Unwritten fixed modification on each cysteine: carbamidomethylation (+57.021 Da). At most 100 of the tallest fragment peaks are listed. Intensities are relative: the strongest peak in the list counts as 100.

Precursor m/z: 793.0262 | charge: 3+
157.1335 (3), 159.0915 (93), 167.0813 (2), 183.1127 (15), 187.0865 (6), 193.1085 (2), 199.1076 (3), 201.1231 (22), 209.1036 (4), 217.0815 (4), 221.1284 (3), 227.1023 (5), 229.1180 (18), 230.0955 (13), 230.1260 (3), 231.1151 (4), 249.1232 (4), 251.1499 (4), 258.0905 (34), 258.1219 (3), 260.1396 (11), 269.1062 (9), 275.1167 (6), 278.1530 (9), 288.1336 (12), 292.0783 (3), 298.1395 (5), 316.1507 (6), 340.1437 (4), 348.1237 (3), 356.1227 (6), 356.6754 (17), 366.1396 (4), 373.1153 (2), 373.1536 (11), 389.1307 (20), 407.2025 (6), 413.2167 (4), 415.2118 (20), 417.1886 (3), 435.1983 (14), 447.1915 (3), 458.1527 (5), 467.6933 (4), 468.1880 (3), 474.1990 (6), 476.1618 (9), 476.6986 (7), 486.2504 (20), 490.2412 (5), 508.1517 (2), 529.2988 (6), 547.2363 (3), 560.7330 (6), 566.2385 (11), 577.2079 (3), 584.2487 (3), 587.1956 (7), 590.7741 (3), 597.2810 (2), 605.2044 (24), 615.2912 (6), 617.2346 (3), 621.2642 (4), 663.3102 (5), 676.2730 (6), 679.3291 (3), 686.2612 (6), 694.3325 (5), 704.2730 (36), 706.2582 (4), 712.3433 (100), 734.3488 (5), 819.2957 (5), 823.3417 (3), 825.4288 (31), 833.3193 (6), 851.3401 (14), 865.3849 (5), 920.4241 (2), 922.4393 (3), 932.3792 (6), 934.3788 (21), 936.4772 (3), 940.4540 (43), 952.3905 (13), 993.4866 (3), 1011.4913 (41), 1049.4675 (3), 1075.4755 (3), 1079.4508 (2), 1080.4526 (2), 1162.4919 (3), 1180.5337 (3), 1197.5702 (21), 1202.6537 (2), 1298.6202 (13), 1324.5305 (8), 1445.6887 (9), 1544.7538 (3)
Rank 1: LDPCMSEVFTWADLPEAHMK
Conf.: 99%
Modifications: only the fixed ones; Calculated mass: 2376.0589 Da; Error: -0.9 ppm; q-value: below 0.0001; From protein: Crotonyl-CoA reductase (ccrA, Q5LXF6); Location: 376-395; Taxon: Ruegeria pomeroyi; Observed mass: 2376.057 Da; Order not shown by the fragments: L1-D2, P3-S6, M19-K20
Assignments: 159.0915 [imm W], 199.1076 [int(PE-CO)], 201.1231 [a2], 209.1036 [int(AH)], 217.0815 [int(SE)], 221.1284 [int(FT-CO)], 227.1023 [int(PE)], 229.1180 [b2], 230.0955 [int(PC-CO)], 249.1232 [int(FT)], 258.0905 [int(PC)], 258.1219 [int(WA)], 260.1396 [int(TW-CO)], 269.1062 [int(HM)], 278.1530 [y2], 288.1336 [int(TW)], 292.0783 [int(CM)], 298.1395 [int(PEA)], 316.1507 [int(SEV)], 340.1437 [int(AHM)], 348.1237 [int(MSE)], 356.6754 [y6^2], 373.1153 [int(DPC)], 389.1307 [int(PCM)], 413.2167 [y7^2], 415.2118 [y3], 435.1983 [int(PEAH)], 447.1915 [int(MSEV)], 468.1880 [b4-H2O], 474.1990 [int(TWAD)], 476.1618 [int(PCMS)], 486.2504 [y4], 508.1517 [int(CMSE)], 566.2385 [int(PEAHM)], 590.7741 [y10-NH3^2], 597.2810 [y5-H2O], 605.2044 [int(PCMSE)], 615.2912 [y5], 686.2612 [b6-H2O], 694.3325 [y6-H2O], 704.2730 [b6], 712.3433 [y6], 825.4288 [y7], 833.3193 [b7], 922.4393 [y8-H2O], 932.3792 [b8], 940.4540 [y8], 993.4866 [y9-H2O], 1011.4913 [y9], 1079.4508 [b9], 1080.4526 [b9+i], 1162.4919 [b10-H2O], 1180.5337 [y10-NH3], 1197.5702 [y10], 1298.6202 [y11], 1445.6887 [y12], 1544.7538 [y13]

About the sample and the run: The study's record names Alteromonas macleodii and Ruegeria pomeroyi DSS-3. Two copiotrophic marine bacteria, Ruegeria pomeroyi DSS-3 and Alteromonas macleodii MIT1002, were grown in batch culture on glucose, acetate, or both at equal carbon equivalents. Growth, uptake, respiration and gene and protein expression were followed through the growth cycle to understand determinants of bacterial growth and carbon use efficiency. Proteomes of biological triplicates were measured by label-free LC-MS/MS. The sample: strain: DSS-3; material: cells; medium: glucose + acetate. Cleavage enzyme: trypsin. The measurements were made on Orbitrap Fusion.